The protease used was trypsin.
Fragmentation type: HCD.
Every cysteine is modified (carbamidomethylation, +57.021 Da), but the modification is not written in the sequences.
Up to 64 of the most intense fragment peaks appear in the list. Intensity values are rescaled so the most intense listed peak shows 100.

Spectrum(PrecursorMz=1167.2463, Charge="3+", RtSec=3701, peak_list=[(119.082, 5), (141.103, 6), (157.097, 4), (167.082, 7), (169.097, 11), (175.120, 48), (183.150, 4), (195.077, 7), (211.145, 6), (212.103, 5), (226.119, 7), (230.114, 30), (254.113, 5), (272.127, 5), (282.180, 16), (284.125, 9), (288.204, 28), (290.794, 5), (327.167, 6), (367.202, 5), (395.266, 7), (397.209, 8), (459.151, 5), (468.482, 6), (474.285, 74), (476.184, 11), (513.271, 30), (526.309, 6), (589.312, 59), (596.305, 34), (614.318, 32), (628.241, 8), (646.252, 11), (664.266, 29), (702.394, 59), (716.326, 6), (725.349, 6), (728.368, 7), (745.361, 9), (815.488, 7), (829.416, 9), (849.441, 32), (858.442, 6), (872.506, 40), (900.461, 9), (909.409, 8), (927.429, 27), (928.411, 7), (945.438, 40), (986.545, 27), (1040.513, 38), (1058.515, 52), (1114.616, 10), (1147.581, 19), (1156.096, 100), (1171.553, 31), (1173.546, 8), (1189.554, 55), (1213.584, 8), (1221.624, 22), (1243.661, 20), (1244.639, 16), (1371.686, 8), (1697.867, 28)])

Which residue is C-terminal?
Arginine, i.e. R.

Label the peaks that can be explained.
175.120,y1 +R
288.204,y2 +L
474.285,y3 +W
589.312,y4 +D
702.394,y5 +L
815.488,y6 +I
872.506,y7 +G
986.545,y8 +N
1114.616,y9 +Q
1243.661,y10 +E
1371.686,y11 +Q
1697.867,y14 +PQT
849.441,y14++
1156.096,y20++
1221.624,y21++ +M
230.114,b2 +TQ
476.184,b4 +MD
664.266,b6 +TS
945.438,b9 +PAI
1058.515,b10 +L
1189.554,b11 +M
728.368,y12-NH3++
1147.581,y20-NH3++
212.103,b2-H2O
459.151,b4-NH3
646.252,b6-H2O
927.429,b9-H2O
928.411,b9-NH3
1040.513,b10-H2O
1171.553,b11-H2O
141.103,PA-CO internal
169.097,PA internal
226.119,PQ internal
254.113,PSS-H2O internal
272.127,PSS internal
282.180,PAI internal
327.167,QTP internal
395.266,PAIL internal
513.271,PSSLQ internal
526.309,PAILM internal
614.318,PSSLQT internal

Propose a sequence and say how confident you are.
1. TQMDTSPAILMPSSLQTPQTQEQNGILDWLR (99%)